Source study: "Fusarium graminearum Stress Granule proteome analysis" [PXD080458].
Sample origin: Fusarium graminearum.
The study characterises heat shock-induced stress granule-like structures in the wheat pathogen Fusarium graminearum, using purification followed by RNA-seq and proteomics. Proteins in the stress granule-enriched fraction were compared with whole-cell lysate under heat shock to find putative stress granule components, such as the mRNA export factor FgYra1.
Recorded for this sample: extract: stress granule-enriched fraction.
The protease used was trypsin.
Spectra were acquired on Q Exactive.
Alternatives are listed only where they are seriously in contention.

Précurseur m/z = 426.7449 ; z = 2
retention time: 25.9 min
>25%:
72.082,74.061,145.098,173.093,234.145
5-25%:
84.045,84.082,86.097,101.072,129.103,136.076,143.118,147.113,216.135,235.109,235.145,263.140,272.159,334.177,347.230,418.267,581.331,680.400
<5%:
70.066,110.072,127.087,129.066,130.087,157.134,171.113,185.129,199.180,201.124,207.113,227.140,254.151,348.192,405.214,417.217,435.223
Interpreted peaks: 147.113 = y1 +K; 234.145 = y2 +S; 347.230 = y3 +L; 418.267 = y4 +A; 581.331 = y5 +Y; 680.400 = y6 +V; 173.093 = b2 +TA; 272.159 = b3 +V; 435.223 = b4 +Y; 129.103 = y1-H2O; 130.087 = y1-NH3; 216.135 = y2-H2O; 201.124 = y4-NH3++; 254.151 = b3-H2O; 417.217 = b4-H2O; 74.061 = a1; 145.098 = a2; 143.118 = int(AV-CO); 157.134 = int(AL-CO); 171.113 = int(AV); 185.129 = int(AL); 207.113 = int(YA-CO); 235.109 = int(YA); 235.145 = int(VY-CO); 263.140 = int(VY); 334.177 = int(AVY); 348.192 = int(YAL); 405.214 = int(AVYA); 72.082 = immonium V; 84.082 = immonium K-NH3; 86.097 = immonium L/I; 136.076 = immonium Y
Ranked matches:
1) TAVYALSK - 0.99
Chemical formula: C39H65N9O12 | Theoretical neutral mass: 851.4753 Da | Mass error: -0.0 ppm | Matched intensity: 93% | Bond coverage: 6 of 7 | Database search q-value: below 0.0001 | Protein match: Amidohydrolase-related domain-containing protein (FUG_LOCUS35168, A0A2H3FFR5) | Residues: 240-247 | Protein's organism: Gibberella zeae | Residues whose order the peaks leave open: T1-A2